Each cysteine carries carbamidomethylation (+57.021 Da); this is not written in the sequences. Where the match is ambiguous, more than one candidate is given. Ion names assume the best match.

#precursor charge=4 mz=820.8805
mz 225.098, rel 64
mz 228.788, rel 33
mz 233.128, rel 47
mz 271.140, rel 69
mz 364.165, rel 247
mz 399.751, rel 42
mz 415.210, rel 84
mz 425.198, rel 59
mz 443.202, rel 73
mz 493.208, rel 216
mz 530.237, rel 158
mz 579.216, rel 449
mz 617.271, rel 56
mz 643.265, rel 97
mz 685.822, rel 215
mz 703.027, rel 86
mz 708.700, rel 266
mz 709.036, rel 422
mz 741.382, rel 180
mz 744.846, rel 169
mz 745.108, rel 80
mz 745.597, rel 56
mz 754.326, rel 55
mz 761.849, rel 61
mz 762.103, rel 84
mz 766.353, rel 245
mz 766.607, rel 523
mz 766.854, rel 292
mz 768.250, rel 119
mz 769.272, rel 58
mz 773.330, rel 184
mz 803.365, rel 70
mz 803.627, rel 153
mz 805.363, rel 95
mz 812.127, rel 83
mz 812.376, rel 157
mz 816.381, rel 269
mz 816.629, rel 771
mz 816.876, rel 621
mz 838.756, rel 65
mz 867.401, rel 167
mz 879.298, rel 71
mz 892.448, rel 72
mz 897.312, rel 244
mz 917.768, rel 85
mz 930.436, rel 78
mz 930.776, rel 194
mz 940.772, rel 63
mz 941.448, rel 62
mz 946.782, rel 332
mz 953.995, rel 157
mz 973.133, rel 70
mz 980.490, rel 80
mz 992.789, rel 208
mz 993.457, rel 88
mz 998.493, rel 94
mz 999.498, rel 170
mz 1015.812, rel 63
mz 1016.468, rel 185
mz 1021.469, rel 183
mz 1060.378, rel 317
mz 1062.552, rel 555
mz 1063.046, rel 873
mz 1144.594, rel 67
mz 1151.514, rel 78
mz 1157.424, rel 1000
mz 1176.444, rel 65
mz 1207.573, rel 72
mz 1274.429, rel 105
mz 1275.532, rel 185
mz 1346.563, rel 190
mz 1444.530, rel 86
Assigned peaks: y3 +CGK 364.165, y4 +E 493.208, y6 +CD 768.250, y7 +E 897.312, y8 +Y 1060.378, y9 +P 1157.424, y9(2+) 579.216, y10(2+) +K 643.265, y20(2+) 1207.573, y20(3+) 805.363, y23(3+) +SHL 917.768, y24(3+) +S 946.782, y26(3+) +SH 1021.469, y26(4+) 766.353, b4 443.202, b5 +S 530.237, b6 +S 617.271, b7 +H 754.326, b8 +L 867.401, b9 +I 980.490, b18(2+) 998.493, b19(2+) +K 1062.552, b19(3+) 708.700, b25(3+) 973.133, y7-18 879.298, b4-18 425.198, a4 415.210, precursor-18(4+) 816.381, precursor-17(4+) 816.629, int SH 225.098, b19(3+)+i 709.036, y26(4+)+i 766.607, y26(4+)+2i 766.854, precursor-17(4+)+i 816.876, b19(2+)+i 1063.046
Assignment: AFSHSSHLIGHQRIHTGEKPYECDECGK
Confidence in the match: almost certain
Close rivals: none in contention
Theoretical neutral mass: 3279.4938 Da | Precursor mass error: -0.3 ppm | Intensity explained: 70% | Bonds covered: 14 of 27 | From protein: Zinc finger protein with KRAB and SCAN domains 8 (ZKSCAN8, Q15776) | Location: 442-469 | Observed mass: 3279.493 Da | Order not fixed by the main ion series: A1-F2, S3-H4, G10-E18, C23-D24, C26-K28

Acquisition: The sample is from Homo sapiens. Sample details: strain: U2OS; treatment: hydroxyurea; time: 24 h; extract: His10-SUMO-2 conjugate purification (denaturing). The protein sample was treated with trypsin for digestion. The fragmentation method was HCD.